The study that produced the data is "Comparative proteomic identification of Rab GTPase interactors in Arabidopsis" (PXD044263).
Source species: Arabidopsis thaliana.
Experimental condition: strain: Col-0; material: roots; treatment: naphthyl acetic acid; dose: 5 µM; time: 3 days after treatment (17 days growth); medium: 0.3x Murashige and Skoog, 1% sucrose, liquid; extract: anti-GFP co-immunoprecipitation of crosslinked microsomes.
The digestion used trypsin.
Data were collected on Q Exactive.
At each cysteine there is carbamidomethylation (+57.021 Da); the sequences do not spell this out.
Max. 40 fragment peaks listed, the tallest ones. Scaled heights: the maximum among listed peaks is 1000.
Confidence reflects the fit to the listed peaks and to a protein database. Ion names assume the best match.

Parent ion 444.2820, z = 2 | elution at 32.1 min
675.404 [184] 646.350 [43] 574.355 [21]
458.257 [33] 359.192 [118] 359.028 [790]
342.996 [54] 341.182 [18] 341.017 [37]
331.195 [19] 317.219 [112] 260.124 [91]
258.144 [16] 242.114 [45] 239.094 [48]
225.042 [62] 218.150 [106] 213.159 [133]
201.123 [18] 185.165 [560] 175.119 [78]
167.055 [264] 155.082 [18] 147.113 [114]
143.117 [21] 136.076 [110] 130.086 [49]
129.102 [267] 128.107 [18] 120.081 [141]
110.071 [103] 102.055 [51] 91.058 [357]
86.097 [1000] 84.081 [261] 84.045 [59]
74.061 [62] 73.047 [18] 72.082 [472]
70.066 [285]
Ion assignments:
147.113 y1+ +K
218.150 y2+ +A
317.219 y3+ +V
574.355 y6+ +SAV
675.404 y7+ +T
213.159 b2+ +LV
129.102 y1-H2O+
130.086 y1-NH3+
201.123 y2-NH3+
185.165 a2+
242.114 int(TSA-H2O)
258.144 int(SAV)
260.124 int(TSA)
359.192 int(VTSA)
72.082 V immonium
74.061 T immonium
84.081 K-NH3 immonium
86.097 L/I immonium
Best hit: LVTSAVVAK
ID confidence: high
PTMs: none
Error: +0.8 ppm
Explained intensity: 58%
Bond coverage: 5 of 8
Observed mass: 886.549 Da
Order not shown by the fragments: L1-V2, S4-V6